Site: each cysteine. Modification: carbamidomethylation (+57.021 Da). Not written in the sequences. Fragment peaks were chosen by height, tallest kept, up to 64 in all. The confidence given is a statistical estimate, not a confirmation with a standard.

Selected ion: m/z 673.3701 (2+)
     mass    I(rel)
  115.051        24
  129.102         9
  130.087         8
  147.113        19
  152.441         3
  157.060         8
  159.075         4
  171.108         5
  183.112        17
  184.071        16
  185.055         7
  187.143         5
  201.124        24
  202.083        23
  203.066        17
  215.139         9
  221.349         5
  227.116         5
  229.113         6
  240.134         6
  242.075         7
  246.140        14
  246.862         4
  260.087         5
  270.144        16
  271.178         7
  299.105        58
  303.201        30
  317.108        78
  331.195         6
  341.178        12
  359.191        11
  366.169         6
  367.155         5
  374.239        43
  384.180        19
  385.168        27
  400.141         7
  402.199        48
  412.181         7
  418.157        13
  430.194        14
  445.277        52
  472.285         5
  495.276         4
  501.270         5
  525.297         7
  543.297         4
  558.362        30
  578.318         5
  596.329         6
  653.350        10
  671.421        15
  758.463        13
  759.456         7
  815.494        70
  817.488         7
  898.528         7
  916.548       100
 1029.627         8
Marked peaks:
mz,ion
115.051,b2+
129.102,y1-H2O+
130.087,y1-NH3+
147.113,y1+
159.075,int(TG)
183.112,int(SI-H2O)
184.071,b3-H2O+
185.055,int(SD-H2O)
187.143,int(IT-CO)
201.124,int(SI)
202.083,b3+
203.066,int(SD)
215.139,int(IT)
242.075,int(GSD-H2O)
260.087,int(GSD)
303.201,y3+
317.108,b4+
359.191,int(ITGS)
374.239,y4+
402.199,a5+
412.181,b5-H2O+
430.194,b5+
445.277,y5+
558.362,y6+
758.463,y8+
815.494,y9+
898.528,y10-H2O+
916.548,y10+
1029.627,y11+
Peptide call: GGSDITGSIIAAGVK
Assignment confidence: firm, 99%
Alternatives: none close
Modifications: none
Chemical formula: C57H100N16O21
Calculated monoisotopic mass: 1344.7249 Da
Mass error: +0.6 ppm
Explained intensity: 69%
Source protein: Aspartokinase (SPD_0377, A0A0H2ZN74)
Position in protein: 197-211
Protein's organism: Streptococcus pneumoniae
Observed mass: 1344.726 Da

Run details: Species in the dataset: Streptococcus pneumoniae TIGR4 and Streptococcus pneumoniae D39. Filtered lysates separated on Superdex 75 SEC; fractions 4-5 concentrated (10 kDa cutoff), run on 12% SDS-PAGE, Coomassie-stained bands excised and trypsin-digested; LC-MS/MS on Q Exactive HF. Protease used: trypsin. Recorded on Q Exactive HF.